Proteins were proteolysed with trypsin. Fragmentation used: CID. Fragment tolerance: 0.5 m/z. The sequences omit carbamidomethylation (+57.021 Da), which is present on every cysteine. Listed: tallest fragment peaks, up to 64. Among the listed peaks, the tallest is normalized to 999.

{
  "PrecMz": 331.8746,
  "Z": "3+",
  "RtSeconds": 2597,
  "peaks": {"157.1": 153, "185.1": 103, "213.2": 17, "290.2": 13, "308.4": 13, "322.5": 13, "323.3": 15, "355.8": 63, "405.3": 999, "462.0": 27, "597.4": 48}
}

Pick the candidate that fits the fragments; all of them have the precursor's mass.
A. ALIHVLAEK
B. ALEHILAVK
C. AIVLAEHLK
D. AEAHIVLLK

Candidate C, AIVLAEHLK.

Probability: 0.99
Fragment annotation:
* 355.8 = y6++
* 405.3 = y7++
* 462.0 = y8++
* 185.1 = b2
* 157.1 = a2